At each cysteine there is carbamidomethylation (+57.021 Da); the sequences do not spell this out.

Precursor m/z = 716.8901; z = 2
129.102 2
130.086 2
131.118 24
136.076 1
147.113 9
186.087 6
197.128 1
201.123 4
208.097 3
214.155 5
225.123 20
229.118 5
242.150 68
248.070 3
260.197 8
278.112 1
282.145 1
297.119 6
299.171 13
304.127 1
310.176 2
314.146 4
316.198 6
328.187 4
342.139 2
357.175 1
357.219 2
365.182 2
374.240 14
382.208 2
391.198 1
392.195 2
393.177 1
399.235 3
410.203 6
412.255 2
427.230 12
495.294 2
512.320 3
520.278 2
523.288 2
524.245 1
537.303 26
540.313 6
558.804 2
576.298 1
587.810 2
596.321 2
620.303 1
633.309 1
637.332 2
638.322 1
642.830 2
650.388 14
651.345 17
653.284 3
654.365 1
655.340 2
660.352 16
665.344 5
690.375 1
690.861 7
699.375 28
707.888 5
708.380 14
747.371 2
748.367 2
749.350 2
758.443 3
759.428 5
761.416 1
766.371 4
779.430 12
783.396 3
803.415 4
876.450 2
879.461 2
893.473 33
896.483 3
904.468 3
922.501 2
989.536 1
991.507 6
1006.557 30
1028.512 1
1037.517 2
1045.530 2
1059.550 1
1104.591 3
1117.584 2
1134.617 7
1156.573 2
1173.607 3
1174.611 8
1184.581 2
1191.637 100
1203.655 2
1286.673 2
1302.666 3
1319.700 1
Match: LQGQLNEIYNLK
Conf.: very strong
PTMs: none
Theoretical neutral mass: 1431.7722 Da
Precursor error: -4.6 ppm
Share of listed intensity explained: 75%
Neutral mass: 1431.766 Da
Residues the ladder does not order: none
Interpreted peaks: [(129.10, "y1-H2O"), (130.09, "y1-NH3"), (136.08, "immonium Y"), (147.11, "y1"), (186.09, "internal QG"), (214.16, "a2"), (225.12, "b2-NH3"), (242.15, "b2"), (260.20, "y2"), (278.11, "internal YN"), (282.15, "b3-NH3"), (299.17, "b3"), (314.15, "internal QGQ"), (357.18, "internal LNE"), (374.24, "y3"), (391.20, "internal IYN"), (399.24, "a4"), (410.20, "b4-NH3"), (427.23, "b4"), (512.32, "a5"), (520.28, "y4-NH3"), (523.29, "b5-NH3"), (537.30, "y4"), (540.31, "b5"), (558.80, "y9-H2O^2"), (587.81, "y10-NH3^2"), (596.32, "y10^2"), (637.33, "b6-NH3"), (650.39, "y5"), (651.35, "y11-H2O^2"), (660.35, "y11^2"), (707.89, "precursor-H2O^2"), (708.38, "precursor-NH3^2"), (761.42, "y6-H2O"), (766.37, "b7-NH3"), (779.43, "y6"), (783.40, "b7"), (876.45, "y7-NH3"), (879.46, "b8-NH3"), (893.47, "y7"), (896.48, "b8"), (989.54, "y8-NH3"), (1006.56, "y8"), (1059.55, "b9"), (1117.58, "y9-NH3"), (1134.62, "y9"), (1156.57, "b10-NH3"), (1174.61, "y10-NH3"), (1191.64, "y10"), (1286.67, "b11"), (1302.67, "y11-NH3"), (1319.70, "y11")]
Probable second peptide in the scan: EVVLSNTLDLNSK, charge 2, m/z 716.39; its peaks: b2 229.12, b3 328.19, y5 576.30, y8 904.47, y9 991.51, y10 1104.59, y11 1203.66

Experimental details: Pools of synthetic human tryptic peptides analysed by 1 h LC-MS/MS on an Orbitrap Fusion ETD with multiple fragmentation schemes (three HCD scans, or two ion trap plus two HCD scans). Experimental condition: run type: standard. Fragmentation: HCD. No biological sample was used; the peptides were synthesised.